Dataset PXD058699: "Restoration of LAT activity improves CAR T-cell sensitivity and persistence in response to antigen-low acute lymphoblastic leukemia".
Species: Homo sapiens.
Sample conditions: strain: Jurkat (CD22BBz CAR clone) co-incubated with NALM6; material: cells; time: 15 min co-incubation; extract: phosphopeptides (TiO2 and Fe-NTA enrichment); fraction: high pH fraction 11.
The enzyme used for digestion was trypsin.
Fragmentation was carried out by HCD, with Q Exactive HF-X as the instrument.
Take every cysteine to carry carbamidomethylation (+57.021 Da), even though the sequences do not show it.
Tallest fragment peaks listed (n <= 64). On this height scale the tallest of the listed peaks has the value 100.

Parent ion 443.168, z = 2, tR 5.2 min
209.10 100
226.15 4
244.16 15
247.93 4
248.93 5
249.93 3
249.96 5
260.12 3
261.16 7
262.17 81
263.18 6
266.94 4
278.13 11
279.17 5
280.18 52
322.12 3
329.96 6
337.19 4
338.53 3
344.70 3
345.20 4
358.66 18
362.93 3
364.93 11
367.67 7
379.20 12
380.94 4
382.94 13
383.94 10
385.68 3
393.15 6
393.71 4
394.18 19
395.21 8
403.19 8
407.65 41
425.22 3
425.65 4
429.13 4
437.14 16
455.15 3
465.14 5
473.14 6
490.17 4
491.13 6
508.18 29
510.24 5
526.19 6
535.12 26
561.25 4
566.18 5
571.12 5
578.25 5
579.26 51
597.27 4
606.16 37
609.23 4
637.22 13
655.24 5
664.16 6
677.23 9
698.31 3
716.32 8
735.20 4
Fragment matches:
| m/z | ion |
|---|---|
| 209.10 | b2 |
| 262.17 | y2-H2O |
| 278.13 | b3-H3PO4 |
| 280.18 | y2 |
| 358.66 | y6-H3PO4^2 |
| 393.15 | b4-H3PO4 |
| 394.18 | p-H3PO4^2 |
| 395.21 | y3 |
| 407.65 | y6^2 |
| 491.13 | b4 |
| 508.18 | b5-H3PO4 |
| 510.24 | y4 |
| 535.12 | int(HS(ph)DD) |
| 579.26 | y5-H3PO4 |
| 606.16 | b5 |
| 637.22 | b6-H3PO4 |
| 677.23 | y5 |
| 716.32 | y6-H3PO4 |
| 735.20 | b6 |
Matches:
#1 AHS(ph)DDEK(+4) (firm, 99%)
Mods: phosphorylation on S3 and a SILAC label on K7; Formula: C31H45[2H]4N10O18P; Monoisotopic mass: 884.3215 Da; Explained intensity: 68%; Bond coverage: 6 of 6; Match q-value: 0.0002; Species: Homo sapiens; Precursor neutral mass: 884.321 Da